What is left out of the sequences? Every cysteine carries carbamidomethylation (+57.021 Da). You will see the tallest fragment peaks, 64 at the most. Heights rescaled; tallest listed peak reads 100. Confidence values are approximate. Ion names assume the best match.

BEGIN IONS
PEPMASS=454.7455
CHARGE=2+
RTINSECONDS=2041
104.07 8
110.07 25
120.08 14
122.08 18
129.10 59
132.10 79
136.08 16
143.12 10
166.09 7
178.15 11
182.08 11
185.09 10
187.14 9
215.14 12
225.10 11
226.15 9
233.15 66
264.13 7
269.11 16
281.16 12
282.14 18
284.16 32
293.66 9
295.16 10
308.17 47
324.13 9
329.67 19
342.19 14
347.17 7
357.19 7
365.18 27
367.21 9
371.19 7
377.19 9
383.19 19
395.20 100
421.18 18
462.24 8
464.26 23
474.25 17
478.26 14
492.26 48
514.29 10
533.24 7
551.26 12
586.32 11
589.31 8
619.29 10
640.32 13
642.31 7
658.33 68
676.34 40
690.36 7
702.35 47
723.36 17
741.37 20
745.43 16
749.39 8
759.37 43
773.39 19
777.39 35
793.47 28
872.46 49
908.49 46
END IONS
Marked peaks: 132.10 is y1 +L, 233.15 is y2 +T, 514.29 is y5 +PPS, 308.17 is b3 +VAH, 395.20 is b4 +S, 492.26 is b5 +P, 589.31 is b6 +P, 295.16 is b6++, 676.34 is b7 +S, 777.39 is b8 +T, 215.14 is y2-H2O, 377.19 is b4-H2O, 474.25 is b5-H2O, 658.33 is b7-H2O, 329.67 is b7-H2O++, 759.37 is b8-H2O, 143.12 is a2, 367.21 is a4, 464.26 is a5, 749.39 is a8, 185.09 is SP internal, 225.10 is HS internal, 264.13 is SPP-H2O internal, 282.14 is SPP internal, 383.19 is PPST internal, 110.07 is imm. H
Candidate: VAHSPPSTL
Estimated confidence: 99%
Modified residues: none | Explained intensity: 53% | Backbone bonds with an ion: 6 of 8 | Source protein: Lamin-B2 (LMNB2, Q03252) | Protein positions: 538-546 | Precursor neutral mass: 907.476 Da

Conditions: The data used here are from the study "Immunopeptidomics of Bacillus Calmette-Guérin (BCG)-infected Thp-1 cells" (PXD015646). The study looks for mycobacterial peptides presented by HLA molecules on THP-1 macrophages infected with BCG, to find new tuberculosis vaccine antigens. HLA class I (W6/32) peptides were eluted from infected cells under several conditions (live or heat-killed BCG, with or without IFN-gamma plus anti-IL10, harvested at 1 or 7 days). Each sample was split into two HPLC fraction pools. Conditions of this sample: organism: Homo sapiens infected with Mycobacterium bovis BCG; strain: THP-1; material: macrophage-like cells (PMA-differentiated); treatment: infection with BCG-GFP; extract: HLA class I-bound peptides (W6/32 immunoprecipitation); fraction: pooled odd HPLC fractions. Protease: none. The data come from Orbitrap Fusion Lumos.